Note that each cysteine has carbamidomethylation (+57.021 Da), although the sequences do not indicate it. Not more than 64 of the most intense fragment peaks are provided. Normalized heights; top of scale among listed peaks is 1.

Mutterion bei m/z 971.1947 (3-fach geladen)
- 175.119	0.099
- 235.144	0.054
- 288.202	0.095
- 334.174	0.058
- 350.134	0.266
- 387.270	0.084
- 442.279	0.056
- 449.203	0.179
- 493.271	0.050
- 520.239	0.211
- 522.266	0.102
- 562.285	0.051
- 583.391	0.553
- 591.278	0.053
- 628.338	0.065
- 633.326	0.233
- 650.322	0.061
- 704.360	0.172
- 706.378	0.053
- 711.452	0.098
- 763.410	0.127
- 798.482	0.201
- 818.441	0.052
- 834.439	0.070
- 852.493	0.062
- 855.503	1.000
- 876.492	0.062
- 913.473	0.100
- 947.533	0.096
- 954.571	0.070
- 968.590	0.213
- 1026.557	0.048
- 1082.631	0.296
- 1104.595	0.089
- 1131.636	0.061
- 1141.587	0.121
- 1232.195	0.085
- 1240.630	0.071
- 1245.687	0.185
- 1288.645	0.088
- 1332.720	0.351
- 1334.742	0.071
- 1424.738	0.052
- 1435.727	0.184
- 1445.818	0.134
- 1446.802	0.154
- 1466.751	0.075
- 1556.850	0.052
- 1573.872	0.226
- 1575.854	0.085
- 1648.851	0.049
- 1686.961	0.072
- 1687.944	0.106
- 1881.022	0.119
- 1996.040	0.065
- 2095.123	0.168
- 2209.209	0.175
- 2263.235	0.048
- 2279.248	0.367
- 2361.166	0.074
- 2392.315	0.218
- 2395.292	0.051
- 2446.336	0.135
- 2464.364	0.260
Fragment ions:
175.12 → y1
288.20 → y2
334.17 → internal YVA
350.13 → b3
387.27 → y3
449.20 → b4
520.24 → b5
583.39 → y5
633.33 → b6
704.36 → b7
711.45 → y6
798.48 → y7
855.50 → y8
968.59 → y9
1082.63 → y10
1104.60 → y20 2+
1131.64 → y21-NH3 2+
1232.20 → y23 2+
1245.69 → y11
1332.72 → y12
1445.82 → y13
1466.75 → b14
1556.85 → y14-NH3
1573.87 → y14
1648.85 → b16-H2O
1686.96 → y15
1881.02 → y17
1996.04 → y18
2095.12 → y19
2279.25 → y21
2392.32 → y22
2446.34 → y23-NH3
Top candidate: ADYVALAIVDGHLQLSYNLGSQPVVLR
Est. probability: 0.99
Not ruled out: nothing close
Modified residues: none
Formula: C132H211N35O39
Theoretical neutral mass: 2910.5603 Da
Precursor mass error: +0.7 ppm
Bonds covered: 22 of 26
Taxon: Homo sapiens
Observed mass: 2910.562 Da
Residues whose order the peaks leave open: A1-Y3, G11-H12, P23-V24

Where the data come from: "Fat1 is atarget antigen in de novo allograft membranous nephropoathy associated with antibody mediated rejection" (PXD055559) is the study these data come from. The sample material stems from Homo sapiens. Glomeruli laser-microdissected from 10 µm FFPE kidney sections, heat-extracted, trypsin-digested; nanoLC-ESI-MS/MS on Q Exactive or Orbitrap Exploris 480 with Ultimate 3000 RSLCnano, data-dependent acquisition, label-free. The digest was prepared with trypsin.